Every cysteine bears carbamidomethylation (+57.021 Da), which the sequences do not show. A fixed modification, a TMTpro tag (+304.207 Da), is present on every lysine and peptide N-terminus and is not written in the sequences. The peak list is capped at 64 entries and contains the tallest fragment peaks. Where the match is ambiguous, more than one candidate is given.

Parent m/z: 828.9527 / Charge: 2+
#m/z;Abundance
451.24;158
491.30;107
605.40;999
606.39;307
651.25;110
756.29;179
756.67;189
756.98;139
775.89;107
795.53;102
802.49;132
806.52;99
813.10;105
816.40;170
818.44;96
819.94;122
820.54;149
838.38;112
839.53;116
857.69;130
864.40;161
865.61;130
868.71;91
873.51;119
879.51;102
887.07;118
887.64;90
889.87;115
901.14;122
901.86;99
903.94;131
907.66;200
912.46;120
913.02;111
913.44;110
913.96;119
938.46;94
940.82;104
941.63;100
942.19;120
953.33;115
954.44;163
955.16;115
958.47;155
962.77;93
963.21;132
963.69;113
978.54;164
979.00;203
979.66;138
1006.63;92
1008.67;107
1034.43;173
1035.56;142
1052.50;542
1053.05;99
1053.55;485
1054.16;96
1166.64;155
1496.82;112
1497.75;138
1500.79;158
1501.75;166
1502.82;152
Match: WCGSGTVPGK [almost certain]
Modifications: only the fixed ones | Elemental formula: C61[13C]14H119N15[15N]4O20S | Mass error: -2.5 ppm | Matched intensity: 31% | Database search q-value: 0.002 | Observed mass: 1655.891 Da | Residues whose order the peaks leave open: G3-S4, G5-T6, P8-G9
Assigned peaks:
- y1, 451.24
- b1, 491.30
- y3, 605.40
- y3 13C, 606.39
- b2, 651.25
- b4, 795.53
- parent-H2O++, 819.94
- b6, 953.33
- y8, 1006.63
- b7-H2O, 1034.43
- b7-H2O 13C, 1035.56
- b7, 1052.50
- y9, 1166.64

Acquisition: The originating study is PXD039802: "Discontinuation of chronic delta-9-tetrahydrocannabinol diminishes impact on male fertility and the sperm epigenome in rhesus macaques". The sample under study is from Macaca mulatta. Conditions of this sample: run type: fraction series; material: seminal fluid; mixed conditions: pre-THC, moderate THC, heavy THC and post-discontinuation samples plus pooled reference. Proteins were subjected to digestion with trypsin. Measured on Orbitrap Fusion. Fragment m/z values are accurate only to about 0.5.